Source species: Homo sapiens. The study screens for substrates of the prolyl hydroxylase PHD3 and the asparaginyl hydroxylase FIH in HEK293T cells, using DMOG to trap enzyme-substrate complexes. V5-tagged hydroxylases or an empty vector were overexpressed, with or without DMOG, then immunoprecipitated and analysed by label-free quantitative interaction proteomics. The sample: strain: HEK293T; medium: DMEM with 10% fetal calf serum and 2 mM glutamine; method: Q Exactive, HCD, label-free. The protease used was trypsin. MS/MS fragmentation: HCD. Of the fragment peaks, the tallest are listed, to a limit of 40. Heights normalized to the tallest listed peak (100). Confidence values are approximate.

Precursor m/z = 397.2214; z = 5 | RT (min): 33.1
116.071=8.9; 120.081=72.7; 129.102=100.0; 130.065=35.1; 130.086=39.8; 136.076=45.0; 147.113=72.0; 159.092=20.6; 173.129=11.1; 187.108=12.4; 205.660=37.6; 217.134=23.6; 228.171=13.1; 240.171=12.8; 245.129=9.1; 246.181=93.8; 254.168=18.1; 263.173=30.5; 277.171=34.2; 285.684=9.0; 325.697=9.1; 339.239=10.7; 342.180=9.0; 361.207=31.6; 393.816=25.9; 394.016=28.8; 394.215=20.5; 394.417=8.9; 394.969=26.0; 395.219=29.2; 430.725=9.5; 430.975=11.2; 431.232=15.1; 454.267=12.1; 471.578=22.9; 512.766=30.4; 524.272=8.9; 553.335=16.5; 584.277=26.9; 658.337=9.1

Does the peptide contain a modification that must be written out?
None.

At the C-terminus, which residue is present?
That is lysine (K).

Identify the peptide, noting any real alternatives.
KKVVDPFSKKDWYDVK (99%)

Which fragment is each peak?
120.081 (imm. F) | 129.102 (b(2)++) | 130.086 (y(1)-NH3) | 136.076 (imm. Y) | 147.113 (y(1)) | 159.092 (imm. W) | 217.134 (internal PF-CO) | 228.171 (b(4)++) | 240.171 (b(2)-NH3) | 245.129 (internal PF) | 246.181 (y(2)) | 277.171 (b(5)-NH3++) | 285.684 (b(5)++) | 325.697 (b(6)-NH3++) | 339.239 (b(3)-NH3) | 361.207 (y(3)) | 393.816 (prec-NH3^5) | 394.016 (prec-NH3^5 13C) | 394.215 (prec-NH3^5 13C2) | 394.417 (prec-NH3^5 13C3) | 471.578 (y(11)+++) | 524.272 (y(4)) | 553.335 (b(5)-NH3) | 658.337 (y(10)++)

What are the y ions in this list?
y1, y2, y3, y4, y10 and y11.

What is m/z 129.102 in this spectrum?
For m/z 129.102, the assignment is b(2)++: the first 2 residues (KK), charge 2+.

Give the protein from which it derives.
Small ribosomal subunit protein eS1 (RPS3A, P61247), residues 19 to 34.